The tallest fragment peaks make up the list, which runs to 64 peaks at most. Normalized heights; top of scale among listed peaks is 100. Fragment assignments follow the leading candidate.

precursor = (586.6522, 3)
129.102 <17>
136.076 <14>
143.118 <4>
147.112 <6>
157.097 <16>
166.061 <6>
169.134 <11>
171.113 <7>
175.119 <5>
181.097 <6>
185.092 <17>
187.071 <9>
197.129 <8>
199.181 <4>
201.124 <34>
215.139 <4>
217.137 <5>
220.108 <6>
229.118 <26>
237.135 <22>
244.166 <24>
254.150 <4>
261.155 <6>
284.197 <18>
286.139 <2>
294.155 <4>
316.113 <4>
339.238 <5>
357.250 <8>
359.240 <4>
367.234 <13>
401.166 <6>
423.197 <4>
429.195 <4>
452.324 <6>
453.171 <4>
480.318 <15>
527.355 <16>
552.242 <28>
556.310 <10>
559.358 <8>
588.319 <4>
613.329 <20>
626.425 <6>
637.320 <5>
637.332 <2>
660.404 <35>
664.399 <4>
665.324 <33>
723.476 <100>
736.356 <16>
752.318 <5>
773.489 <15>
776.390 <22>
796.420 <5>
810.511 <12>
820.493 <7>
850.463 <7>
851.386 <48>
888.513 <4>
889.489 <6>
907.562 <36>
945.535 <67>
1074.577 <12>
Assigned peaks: 147.112 -> y1 +K, 244.166 -> y2 +P, 357.250 -> y3 +L, 527.355 -> y5 +GL, 626.425 -> y6 +V, 723.476 -> y7 +P, 810.511 -> y8 +S, 907.562 -> y9 +P, 237.135 -> b2 +VH, 294.155 -> b3 +G, 423.197 -> b4 +E, 552.242 -> b5 +E, 665.324 -> b6 +I, 736.356 -> b7 +A, 851.386 -> b8 +D, 129.102 -> y1-H2O, 339.238 -> y3-H2O, 452.324 -> y4-H2O, 637.332 -> a6, 143.118 -> int GL-CO, 157.097 -> int VG, 169.134 -> int PV-CO, 171.113 -> int GL, 185.092 -> int PS, 187.071 -> int GE, 197.129 -> int PV, 254.150 -> int PVG, 284.197 -> int GLL, 316.113 -> int GEE, 367.234 -> int PVGL, 429.195 -> int GEEI, 453.171 -> int HGEE, 480.318 -> int PVGLL
Matches:
  VHGEEIADPSPVGLLPK (firm)
PTMs: none; Elemental formula: C79H128N20O25; Calculated mass: 1756.9359 Da; Mass error: -0.7 ppm; Share of listed intensity explained: 59%; Bonds covered: 14 of 16; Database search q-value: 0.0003; Source protein: phosphoenolpyruvate carboxykinase (GTP) (NEMVEDRAFT_v1g166166, A7S416); Protein positions: 536-552; Taxon: Nematostella vectensis; Precursor neutral mass: 1756.935 Da; Order not shown by the fragments: V1-H2, G13-L14

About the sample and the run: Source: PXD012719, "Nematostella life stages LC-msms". The analysed material came from Nematostella vectensis. Digestion enzyme: trypsin. Acquired on Q Exactive. These are deconvoluted peaks, so an ion of higher charge, the precursor included, can appear at its 1+ m/z.